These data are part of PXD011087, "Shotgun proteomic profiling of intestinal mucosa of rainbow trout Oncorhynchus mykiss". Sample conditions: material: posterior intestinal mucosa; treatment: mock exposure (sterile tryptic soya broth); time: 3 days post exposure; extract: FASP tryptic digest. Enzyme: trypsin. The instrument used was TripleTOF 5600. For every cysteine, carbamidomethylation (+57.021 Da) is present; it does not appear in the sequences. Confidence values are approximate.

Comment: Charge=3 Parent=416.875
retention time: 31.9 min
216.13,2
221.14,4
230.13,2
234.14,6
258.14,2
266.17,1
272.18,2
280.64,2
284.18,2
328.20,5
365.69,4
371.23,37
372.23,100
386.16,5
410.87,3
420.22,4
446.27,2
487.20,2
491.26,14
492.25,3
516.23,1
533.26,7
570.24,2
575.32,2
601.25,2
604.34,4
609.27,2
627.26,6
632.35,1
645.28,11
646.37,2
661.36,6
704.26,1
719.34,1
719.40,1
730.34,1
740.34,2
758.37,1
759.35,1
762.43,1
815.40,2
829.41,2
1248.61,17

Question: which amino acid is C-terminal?
K = lysine.

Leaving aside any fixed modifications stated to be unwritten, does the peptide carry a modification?
Yes. Reportable: cyclisation to pyroglutamate on the N-terminus.

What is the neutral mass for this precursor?
Computed: 1247.603 Da. Method: (m/z − 1.00728) × 3.

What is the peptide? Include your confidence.
- (pyro)-QHHTTGLAWSK, secure, 99%

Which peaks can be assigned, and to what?
234.14 [y2], 420.22 [y3], 491.26 [y4], 604.34 [y5], 661.36 [y6], 386.16 [b3], 487.20 [b4], 645.28 [b6], 758.37 [b7], 829.41 [b8], 216.13 [y2-H2O], 492.25 [y9-NH3 2+], 570.24 [b5-H2O], 627.26 [b6-H2O], 740.34 [b7-H2O], 410.87 [p-H2O 3+], 1248.61 [p]